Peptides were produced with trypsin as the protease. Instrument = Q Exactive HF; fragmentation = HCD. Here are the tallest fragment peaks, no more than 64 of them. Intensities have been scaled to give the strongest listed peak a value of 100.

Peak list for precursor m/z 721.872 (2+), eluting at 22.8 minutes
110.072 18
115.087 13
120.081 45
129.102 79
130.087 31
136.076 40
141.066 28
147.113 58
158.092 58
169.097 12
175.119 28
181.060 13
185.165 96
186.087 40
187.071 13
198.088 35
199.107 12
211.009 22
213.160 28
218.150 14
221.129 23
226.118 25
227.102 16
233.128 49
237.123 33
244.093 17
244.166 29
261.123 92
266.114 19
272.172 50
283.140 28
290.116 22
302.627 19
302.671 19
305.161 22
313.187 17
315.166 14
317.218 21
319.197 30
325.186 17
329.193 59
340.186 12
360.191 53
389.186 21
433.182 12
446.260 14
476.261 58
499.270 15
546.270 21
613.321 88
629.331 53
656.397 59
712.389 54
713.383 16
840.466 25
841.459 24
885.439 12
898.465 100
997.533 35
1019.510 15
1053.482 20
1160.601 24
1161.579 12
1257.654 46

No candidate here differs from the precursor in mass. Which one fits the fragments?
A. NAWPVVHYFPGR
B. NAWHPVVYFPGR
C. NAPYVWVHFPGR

C
How many b and y ions match? 6 for A, 6 for B and 13 for C.

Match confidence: confident
Fragment matches: 110.07 is Imm-H | 120.08 is Imm-F | 136.08 is Imm-Y | 158.09 is a2 | 175.12 is y1 | 186.09 is b2 | 266.11 is b3-NH3 | 283.14 is b3 | 329.19 is y3 | 360.19 is PYV internal | 476.26 is y4 | 499.27 is y8^2+ | 546.27 is PYVW internal | 613.32 is y5 | 629.33 is y10^2+ | 712.39 is y6 | 898.47 is y7 | 997.53 is y8 | 1160.60 is y9 | 1257.65 is y10